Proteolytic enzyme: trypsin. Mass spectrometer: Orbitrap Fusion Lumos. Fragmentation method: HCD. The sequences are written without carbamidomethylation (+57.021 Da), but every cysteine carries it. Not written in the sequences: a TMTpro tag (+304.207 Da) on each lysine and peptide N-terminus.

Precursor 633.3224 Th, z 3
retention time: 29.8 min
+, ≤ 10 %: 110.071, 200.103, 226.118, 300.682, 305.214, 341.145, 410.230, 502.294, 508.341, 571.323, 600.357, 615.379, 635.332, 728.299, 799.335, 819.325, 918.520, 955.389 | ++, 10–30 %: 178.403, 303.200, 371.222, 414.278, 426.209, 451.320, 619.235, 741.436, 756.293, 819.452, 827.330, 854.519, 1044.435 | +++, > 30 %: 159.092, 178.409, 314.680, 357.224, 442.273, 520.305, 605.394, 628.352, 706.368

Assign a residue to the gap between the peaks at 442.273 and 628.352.
The observed gap, 186.079, agrees with the residue mass of tryptophan (W), 186.079.

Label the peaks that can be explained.
110.071 is imm H, 159.092 is imm W, 200.103 is y_2-18, 226.118 is internal PQ, 305.214 is cleaved tag, 314.680 is b_2^2, 341.145 is internal PQD, 371.222 is b_3^2, 414.278 is a_1, 426.209 is y_4, 442.273 is b_1, 600.357 is a_2, 619.235 is internal PQDYD, 628.352 is b_2, 741.436 is b_3, 756.293 is internal PQDYDH, 819.325 is y_7, 854.519 is b_4, 1044.435 is y_9

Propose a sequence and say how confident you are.
HWILPQDYDHAQA 0.99

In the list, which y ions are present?
y4, y7 and y9.

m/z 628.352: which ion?
The annotation at m/z 628.352 is b_2, which stands for the first 2 residues (HW), charge 1+.